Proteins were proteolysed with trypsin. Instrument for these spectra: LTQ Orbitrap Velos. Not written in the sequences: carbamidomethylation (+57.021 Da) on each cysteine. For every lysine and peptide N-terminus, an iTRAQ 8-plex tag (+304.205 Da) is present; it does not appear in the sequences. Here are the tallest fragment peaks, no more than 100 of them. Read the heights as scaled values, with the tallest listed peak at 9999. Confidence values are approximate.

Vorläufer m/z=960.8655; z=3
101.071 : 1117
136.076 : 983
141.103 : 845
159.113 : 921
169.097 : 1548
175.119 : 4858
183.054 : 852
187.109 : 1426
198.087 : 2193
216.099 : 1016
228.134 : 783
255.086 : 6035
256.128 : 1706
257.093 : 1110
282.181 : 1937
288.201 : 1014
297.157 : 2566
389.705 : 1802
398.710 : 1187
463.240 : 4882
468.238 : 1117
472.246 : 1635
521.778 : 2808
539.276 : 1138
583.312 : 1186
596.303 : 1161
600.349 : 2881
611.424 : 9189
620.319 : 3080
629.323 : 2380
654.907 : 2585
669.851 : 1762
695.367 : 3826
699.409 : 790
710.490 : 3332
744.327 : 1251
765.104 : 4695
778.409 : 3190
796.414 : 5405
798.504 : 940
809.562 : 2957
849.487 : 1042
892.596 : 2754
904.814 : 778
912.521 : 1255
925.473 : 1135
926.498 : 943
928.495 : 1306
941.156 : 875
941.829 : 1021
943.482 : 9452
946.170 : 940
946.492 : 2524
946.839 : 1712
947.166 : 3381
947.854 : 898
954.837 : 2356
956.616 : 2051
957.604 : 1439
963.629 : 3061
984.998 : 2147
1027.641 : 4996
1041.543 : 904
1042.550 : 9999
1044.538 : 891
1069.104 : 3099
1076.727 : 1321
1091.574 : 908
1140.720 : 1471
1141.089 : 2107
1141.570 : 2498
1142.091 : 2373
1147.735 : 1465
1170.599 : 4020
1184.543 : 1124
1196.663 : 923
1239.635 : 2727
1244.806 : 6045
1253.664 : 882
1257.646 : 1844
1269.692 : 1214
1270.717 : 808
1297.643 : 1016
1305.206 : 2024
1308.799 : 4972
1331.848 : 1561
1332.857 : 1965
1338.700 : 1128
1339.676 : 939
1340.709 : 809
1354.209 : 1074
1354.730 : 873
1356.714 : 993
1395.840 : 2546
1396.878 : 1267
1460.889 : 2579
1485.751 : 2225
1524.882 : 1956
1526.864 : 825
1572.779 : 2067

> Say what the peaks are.
175.119 y1 +R
288.201 y2 +L
611.424 y5 +PLL
710.490 y6 +V
809.562 y7 +V
1027.641 y9 +AM(+15.99)
1140.720 y10 +L
1308.799 y12 +PA
654.907 y12++
1395.840 y13 +S
1524.882 y14 +E
468.238 b1 +M(+31.99)
539.276 b2 +A
596.303 b3 +G
695.367 b4 +V
796.414 b5 +T
943.482 b6 +F
1042.550 b7 +V
1170.599 b8 +Q
1257.646 b9 +S
1356.714 b10 +V
1485.751 b11 +E
1572.779 b12 +S
892.596 y8-CH4SO
963.629 y9-CH4SO
1244.806 y12-CH4SO
778.409 b5-H2O
925.473 b6-H2O
1239.635 b9-H2O
1338.700 b10-H2O
1339.676 b10-NH3
141.103 internal PA-CO
159.113 internal SV-CO
169.097 internal PA
187.109 internal SV
198.087 internal QS-H2O
216.099 internal QS
228.134 internal VQ
256.128 internal SPA
282.181 internal PAL
101.071 Imm-Q

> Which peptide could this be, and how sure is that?
#1 M(+31.99)AGVTFVQSVESPALAM(+15.99)VVPLLLR (0.90)

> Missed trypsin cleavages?
No missed cleavages.